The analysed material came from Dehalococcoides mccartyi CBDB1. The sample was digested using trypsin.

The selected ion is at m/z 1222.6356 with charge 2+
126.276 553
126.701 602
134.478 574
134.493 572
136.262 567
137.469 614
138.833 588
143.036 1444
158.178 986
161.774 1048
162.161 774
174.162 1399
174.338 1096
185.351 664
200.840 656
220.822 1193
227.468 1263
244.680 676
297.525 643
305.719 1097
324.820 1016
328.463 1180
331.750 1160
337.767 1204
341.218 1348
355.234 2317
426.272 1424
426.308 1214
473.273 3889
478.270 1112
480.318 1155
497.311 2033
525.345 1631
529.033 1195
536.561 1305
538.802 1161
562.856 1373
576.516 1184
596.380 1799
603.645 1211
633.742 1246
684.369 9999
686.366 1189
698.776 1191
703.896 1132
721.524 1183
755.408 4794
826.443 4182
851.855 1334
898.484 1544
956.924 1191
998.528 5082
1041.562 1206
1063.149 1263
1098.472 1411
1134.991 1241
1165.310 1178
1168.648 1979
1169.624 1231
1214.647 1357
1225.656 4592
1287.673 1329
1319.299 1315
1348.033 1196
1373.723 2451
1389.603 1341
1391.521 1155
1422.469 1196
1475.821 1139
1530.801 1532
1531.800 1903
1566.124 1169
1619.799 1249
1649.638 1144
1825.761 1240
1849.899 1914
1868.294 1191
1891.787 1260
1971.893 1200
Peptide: ALAVVAAGTC(cam)SAFGGITAAAPNPTGAK
Assignment confidence: fairly high, 90%
Modifications: carbamidomethylation on C10; Explained intensity: 35%; Bonds covered: 10 of 26; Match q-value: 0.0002; Protein: Ni/Fe hydrogenase small subunit (hupS, A0A916KLJ6); Residues: 151-177; Measured neutral mass: 2443.257 Da; Residues the ladder does not order: A1-V4, V5-A6, G8-C10, S11-F13, G14-I16, T17-A18, P21-N22, P23-K27
Annotation:
341.218: int. AVVA
355.234: b(4)
473.273: y(5)
525.345: b(6)
596.380: b(7)
684.369: y(7)
755.408: y(8)
826.443: y(9)
998.528: y(11)
1225.656: y(14)
1530.801: y(17)
1531.800: y(17) iso1